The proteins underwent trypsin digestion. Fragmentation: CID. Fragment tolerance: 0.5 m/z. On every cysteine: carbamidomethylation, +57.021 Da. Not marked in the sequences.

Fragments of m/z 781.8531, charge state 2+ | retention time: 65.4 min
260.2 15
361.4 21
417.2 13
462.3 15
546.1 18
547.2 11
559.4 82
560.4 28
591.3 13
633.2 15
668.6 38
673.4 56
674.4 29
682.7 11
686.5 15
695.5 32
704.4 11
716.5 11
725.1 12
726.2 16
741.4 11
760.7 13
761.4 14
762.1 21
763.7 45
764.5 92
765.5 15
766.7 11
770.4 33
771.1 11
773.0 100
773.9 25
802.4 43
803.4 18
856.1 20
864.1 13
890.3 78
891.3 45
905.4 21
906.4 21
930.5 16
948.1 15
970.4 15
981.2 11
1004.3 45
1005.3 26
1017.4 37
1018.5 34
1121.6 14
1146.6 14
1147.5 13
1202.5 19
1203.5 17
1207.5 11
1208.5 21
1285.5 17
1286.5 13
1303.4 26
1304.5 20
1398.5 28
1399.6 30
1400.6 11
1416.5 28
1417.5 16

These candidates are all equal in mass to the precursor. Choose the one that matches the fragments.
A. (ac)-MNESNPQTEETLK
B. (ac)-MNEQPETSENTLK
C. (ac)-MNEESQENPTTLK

Option C: (ac)-MNEESQENPTTLK. Matches among the b and y ions: 8 for A, 10 for B and 19 for C.

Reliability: very strong, 99%
Peak identities:
ion	m/z
y(2)	260.2
y(3)	361.4
b(3)	417.2
y(4)	462.3
b(4)	546.1
y(5)	559.4
y(5) isotope	560.4
b(5)	633.2
y(6)	673.4
y(6) isotope	674.4
y(12)^2	695.5
b(6)	761.4
parent-H2O^2	773.0
y(7)	802.4
y(7) isotope	803.4
b(7)	890.3
b(7) isotope	891.3
y(8)	930.5
b(8)	1004.3
b(8) isotope	1005.3
y(9)	1017.4
y(10)	1146.6
y(10) isotope	1147.5
b(10)	1202.5
b(10) isotope	1203.5
b(11)-H2O	1285.5
b(11)-H2O isotope	1286.5
b(11)	1303.4
b(11) isotope	1304.5
b(12)-H2O	1398.5
b(12)-NH3	1399.6
b(12)-NH3 isotope	1400.6
b(12)	1416.5
b(12) isotope	1417.5